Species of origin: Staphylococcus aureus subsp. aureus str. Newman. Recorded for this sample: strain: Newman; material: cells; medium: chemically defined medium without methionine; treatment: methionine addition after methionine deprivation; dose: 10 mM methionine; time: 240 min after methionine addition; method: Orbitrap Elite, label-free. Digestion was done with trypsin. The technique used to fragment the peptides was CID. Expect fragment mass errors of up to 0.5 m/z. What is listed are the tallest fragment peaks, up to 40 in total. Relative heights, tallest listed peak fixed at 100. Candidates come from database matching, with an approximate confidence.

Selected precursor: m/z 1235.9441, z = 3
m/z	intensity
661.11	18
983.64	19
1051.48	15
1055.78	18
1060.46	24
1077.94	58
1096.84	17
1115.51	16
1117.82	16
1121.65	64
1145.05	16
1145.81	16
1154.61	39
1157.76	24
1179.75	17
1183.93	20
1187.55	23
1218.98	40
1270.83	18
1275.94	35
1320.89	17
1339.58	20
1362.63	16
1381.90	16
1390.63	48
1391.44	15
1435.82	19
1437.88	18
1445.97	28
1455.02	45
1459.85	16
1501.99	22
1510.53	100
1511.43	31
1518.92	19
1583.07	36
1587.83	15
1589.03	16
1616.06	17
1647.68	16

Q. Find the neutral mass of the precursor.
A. 3704.810 Da; that is (m/z − 1.00728) times 3.

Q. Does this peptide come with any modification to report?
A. None.

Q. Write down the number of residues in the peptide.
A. Peptide length = 33 residues.

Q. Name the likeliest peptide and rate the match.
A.
* GLEIEKQETELSDDELQEAIDHSLGHLAEMVVK 0.99

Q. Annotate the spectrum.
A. y12++ at 661.11, y9+ at 983.64, y28+++ at 1055.78, y19++ at 1060.46, b29+++ at 1077.94, y10+ at 1096.84, y20++ at 1117.82, b30+++ at 1121.65, b31+++ at 1154.61, b10+ at 1157.76, y11+ at 1183.93, b32+++ at 1187.55, y22++ at 1218.98, b11+ at 1270.83, y12+ at 1320.89, b24++ at 1362.63, y25++ or b25++ at 1390.63, y13+ at 1435.82, y26-H2O++ at 1445.97, y26++ at 1455.02, y27++ at 1518.92, y28++ at 1583.07, b14+ at 1587.83, b29++ at 1616.06, y29++ at 1647.68